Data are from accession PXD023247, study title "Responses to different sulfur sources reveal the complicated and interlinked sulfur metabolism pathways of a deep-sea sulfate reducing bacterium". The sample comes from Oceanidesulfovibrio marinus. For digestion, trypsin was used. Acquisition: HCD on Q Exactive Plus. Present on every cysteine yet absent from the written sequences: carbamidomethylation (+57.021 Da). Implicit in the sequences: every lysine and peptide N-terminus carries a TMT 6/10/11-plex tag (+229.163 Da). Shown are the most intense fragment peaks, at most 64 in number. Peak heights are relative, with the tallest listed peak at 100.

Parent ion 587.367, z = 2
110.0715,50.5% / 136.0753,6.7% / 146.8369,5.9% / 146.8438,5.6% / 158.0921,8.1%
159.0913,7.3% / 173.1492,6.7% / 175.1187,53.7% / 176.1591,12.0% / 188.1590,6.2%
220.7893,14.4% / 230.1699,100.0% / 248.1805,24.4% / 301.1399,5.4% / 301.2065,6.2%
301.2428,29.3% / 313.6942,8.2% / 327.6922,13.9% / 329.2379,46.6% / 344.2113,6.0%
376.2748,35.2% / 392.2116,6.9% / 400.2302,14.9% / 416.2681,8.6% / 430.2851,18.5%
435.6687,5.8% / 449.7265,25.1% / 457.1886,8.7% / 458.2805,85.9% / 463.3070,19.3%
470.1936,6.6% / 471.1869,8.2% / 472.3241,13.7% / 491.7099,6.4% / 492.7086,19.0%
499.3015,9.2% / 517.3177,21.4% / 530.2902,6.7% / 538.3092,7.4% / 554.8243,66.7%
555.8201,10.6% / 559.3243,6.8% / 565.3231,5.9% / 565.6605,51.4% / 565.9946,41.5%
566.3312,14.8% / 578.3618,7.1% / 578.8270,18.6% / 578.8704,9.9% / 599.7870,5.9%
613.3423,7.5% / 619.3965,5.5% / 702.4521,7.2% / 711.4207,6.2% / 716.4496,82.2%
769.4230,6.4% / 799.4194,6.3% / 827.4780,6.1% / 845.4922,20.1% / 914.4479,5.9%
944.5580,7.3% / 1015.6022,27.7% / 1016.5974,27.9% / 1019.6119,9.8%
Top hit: VEPGVSK [99%]
Theoretical neutral mass: 1172.7171 Da
Backbone bonds with an ion: 5 of 6
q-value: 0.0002
Order not shown by the fragments: G4-V5
Ion assignments:
ion	m/z
whole tag	230.1699
a1	301.2428
b1	329.2379
y1	376.2748
a2	430.2851
b2	458.2805
y2	463.3070
prec-H2O 2+	578.3618
y4	619.3965
b5	711.4207
y5	716.4496
y6-H2O	827.4780
y6	845.4922